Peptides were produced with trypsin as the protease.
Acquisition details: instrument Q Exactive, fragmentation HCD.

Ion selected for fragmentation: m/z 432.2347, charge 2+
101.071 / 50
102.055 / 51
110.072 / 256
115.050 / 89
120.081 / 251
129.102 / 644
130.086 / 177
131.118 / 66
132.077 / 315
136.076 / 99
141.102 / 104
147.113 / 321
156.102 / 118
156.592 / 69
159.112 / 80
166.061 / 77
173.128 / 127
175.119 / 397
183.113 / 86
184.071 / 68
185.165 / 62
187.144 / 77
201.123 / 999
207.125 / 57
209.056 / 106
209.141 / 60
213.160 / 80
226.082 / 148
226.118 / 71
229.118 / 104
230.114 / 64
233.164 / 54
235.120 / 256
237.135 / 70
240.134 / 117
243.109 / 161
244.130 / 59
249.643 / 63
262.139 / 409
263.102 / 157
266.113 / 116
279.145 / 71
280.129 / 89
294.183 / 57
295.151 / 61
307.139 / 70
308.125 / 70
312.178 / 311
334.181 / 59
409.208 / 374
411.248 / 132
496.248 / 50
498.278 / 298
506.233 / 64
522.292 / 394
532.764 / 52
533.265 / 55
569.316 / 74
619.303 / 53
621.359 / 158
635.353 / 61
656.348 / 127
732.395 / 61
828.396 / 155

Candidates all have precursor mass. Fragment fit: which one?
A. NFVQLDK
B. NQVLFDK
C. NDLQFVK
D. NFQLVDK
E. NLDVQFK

B - NQVLFDK.

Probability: 0.99
Identified fragments: 147.113 (y1); 262.139 (y2); 409.208 (y3); 522.292 (y4); 621.359 (y5); 243.109 (b2); 129.102 (y1-H2O); 130.086 (y1-NH3); 244.130 (y2-H2O); 732.395 (y6-NH3); 226.082 (b2-NH3); 101.071 (immonium Q); 120.081 (immonium F)